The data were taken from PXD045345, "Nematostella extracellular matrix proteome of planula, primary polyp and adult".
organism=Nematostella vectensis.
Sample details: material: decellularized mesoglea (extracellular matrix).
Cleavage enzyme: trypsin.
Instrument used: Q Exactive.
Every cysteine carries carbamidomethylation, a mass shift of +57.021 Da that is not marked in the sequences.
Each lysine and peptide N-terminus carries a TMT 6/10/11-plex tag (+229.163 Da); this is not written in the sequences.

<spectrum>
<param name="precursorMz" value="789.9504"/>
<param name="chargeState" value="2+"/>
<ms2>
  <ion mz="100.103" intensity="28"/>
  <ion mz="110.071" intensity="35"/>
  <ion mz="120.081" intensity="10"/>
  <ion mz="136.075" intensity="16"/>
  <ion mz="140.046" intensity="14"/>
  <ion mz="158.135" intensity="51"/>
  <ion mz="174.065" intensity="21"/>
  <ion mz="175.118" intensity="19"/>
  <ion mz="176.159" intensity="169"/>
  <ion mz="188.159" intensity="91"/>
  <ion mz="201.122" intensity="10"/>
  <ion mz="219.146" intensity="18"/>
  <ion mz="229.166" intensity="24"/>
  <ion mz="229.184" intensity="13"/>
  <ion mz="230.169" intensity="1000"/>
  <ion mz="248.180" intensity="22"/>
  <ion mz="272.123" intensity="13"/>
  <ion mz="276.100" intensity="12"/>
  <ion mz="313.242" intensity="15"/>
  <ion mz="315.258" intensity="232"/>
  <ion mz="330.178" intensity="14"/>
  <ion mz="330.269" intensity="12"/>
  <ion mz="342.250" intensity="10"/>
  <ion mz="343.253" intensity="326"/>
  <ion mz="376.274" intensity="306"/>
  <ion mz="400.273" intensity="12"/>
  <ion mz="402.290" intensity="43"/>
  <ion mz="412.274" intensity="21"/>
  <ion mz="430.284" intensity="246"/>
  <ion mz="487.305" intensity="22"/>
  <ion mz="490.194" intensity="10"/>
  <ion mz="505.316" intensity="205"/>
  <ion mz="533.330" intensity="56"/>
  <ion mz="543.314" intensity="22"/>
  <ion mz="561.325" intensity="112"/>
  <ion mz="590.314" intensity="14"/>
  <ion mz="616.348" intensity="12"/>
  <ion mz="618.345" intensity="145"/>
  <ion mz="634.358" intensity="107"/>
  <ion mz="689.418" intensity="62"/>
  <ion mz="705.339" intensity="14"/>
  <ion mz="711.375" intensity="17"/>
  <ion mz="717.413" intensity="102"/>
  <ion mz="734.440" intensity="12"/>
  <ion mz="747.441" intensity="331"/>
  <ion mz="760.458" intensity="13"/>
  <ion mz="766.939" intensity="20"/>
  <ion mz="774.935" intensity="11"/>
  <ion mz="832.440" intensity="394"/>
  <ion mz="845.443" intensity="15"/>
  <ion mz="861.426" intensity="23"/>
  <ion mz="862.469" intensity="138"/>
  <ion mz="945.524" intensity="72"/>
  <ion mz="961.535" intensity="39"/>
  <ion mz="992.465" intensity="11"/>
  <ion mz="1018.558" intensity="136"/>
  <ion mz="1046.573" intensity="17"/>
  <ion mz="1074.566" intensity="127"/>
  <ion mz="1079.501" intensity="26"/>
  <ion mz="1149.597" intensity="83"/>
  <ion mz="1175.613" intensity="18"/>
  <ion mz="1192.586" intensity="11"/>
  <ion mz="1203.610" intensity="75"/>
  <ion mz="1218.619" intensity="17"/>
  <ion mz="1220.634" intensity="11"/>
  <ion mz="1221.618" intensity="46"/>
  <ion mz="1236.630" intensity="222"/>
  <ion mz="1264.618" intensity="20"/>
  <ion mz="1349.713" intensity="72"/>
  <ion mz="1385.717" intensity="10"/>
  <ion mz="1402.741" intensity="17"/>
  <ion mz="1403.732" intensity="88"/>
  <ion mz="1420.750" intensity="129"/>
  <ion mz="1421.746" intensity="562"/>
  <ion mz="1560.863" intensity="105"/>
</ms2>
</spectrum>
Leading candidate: LSMGVDLEEK, probability 0.90
Modifications: only the fixed ones
Calculated mass: 1577.8740 Da
Intensity explained: 72%
Source protein: Histidine kinase/HSP90-like ATPase domain-containing protein (NEMVEDRAFT_v1g181671, A7RT97)
Protein's organism: Nematostella vectensis
Precursor neutral mass: 1577.886 Da
Fragment ions:
tag ion	230.169
internal GVD	272.123
internal SMG	276.100
a1	315.258
b1	343.253
y1	376.274
a2	402.290
b2-H2O	412.274
b2	430.284
y2-H2O	487.305
y2	505.316
a3	533.330
b3-H2O	543.314
b3	561.325
y3-H2O	616.348
b4	618.345
y3	634.358
a5	689.418
b5	717.413
y4	747.441
b6	832.440
y5-NH3	845.443
y5	862.469
b7	945.524
y6	961.535
y7	1018.558
a8	1046.573
b8	1074.566
y8	1149.597
a9	1175.613
b9	1203.610
y9-H2O	1218.619
y9	1236.630